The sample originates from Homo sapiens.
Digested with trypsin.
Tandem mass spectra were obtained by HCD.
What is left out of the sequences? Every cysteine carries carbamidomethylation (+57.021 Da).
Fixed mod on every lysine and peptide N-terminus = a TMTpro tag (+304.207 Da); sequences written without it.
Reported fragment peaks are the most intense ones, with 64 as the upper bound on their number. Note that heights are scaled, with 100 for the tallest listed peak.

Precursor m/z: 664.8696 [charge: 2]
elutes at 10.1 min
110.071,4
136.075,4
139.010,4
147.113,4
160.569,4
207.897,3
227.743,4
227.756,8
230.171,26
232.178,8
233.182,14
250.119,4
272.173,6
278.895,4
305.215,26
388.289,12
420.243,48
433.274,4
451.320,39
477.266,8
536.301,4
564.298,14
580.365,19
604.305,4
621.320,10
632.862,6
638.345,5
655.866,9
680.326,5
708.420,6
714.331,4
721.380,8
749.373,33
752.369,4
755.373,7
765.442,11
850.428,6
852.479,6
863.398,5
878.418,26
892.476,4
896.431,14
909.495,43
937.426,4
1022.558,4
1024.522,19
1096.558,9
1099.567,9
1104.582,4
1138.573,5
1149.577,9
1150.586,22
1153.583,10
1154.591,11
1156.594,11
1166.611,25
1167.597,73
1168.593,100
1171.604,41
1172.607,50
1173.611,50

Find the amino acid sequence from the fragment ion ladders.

Neutral precursor mass: 1327.725 Da, from m/z 664.8696 at charge 2+.

Stepping through the y ions from the C-terminus, beginning from water plus a proton (19.018):
y1 451.320: +432.302 = K(+304.21)
y2 580.365: +129.045 = E
y3 708.420: +128.055 = Q
y4 765.442: +57.022 = G
y5 852.479: +87.037 = S
y6 909.495: +57.016 = G
MH+ - last y ion: 419.24 = D with the terminal +304.21

b series, read from the N-terminus, starting from a proton (1.007):
b1 420.243: +419.236 = D with the terminal +304.21
b2 477.266: +57.023 = G
b3 564.298: +87.032 = S
b4 621.320: +57.022 = G
b5 749.373: +128.053 = Q
b6 878.418: +129.045 = E
What is left from the last b ion to MH+ less water: 432.30 = K(+304.21)

The match is DGSGQEK (calculated mass 1327.723 Da).

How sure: near certain
Marked peaks: 451.320 [y1]; 580.365 [y2]; 708.420 [y3]; 765.442 [y4]; 852.479 [y5]; 909.495 [y6]; 420.243 [b1]; 477.266 [b2]; 564.298 [b3]; 621.320 [b4]; 749.373 [b5]; 878.418 [b6]; 892.476 [y6-NH3]; 536.301 [a3]; 721.380 [a5]; 850.428 [a6]; 655.866 [p-H2O^2]; 305.215 [intact tag]